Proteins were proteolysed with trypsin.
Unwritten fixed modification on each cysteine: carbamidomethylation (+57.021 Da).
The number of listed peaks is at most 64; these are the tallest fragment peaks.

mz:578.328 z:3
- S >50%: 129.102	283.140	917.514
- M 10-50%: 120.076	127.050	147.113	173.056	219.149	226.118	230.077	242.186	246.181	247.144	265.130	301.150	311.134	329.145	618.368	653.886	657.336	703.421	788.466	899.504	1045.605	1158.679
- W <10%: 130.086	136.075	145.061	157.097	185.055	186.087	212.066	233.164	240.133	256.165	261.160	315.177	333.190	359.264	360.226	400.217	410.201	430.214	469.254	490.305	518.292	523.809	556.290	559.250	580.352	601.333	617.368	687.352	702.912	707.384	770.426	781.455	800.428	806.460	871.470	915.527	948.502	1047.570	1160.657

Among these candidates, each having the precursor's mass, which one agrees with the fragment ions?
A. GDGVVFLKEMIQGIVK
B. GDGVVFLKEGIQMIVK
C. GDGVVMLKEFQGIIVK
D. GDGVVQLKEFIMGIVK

B
Match counts for b and y ions: 11 for A, 13 for B, 9 for C and 7 for D.

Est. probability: 0.99
Interpreted peaks: 129.102 y(1)-H2O | 130.086 y(1)-NH3 | 145.061 a(2) | 147.113 y(1) | 173.056 b(2) | 212.066 b(3)-H2O | 230.077 b(3) | 246.181 y(2) | 256.165 internal-GVV | 301.150 a(4) | 311.134 b(4)-H2O | 329.145 b(4) | 359.264 y(3) | 360.226 internal-VFL | 400.217 b(8)-NH3++ | 410.201 b(5)-H2O | 430.214 internal-GIQM | 490.305 y(4) | 518.292 internal-FLKE | 601.333 y(5)-NH3 | 618.368 y(5) | 702.912 y(12)++ | 788.466 y(7) | 899.504 y(8)-H2O | 917.514 y(8) | 1045.605 y(9) | 1158.679 y(10)
Likely co-fragmented peptide: NASLYANETLTSFFR, charge 3, m/z 578.62; its peaks: 186.087 b(2) | 469.254 y(3) | 556.290 y(4) | 657.336 y(5) | 871.470 y(7)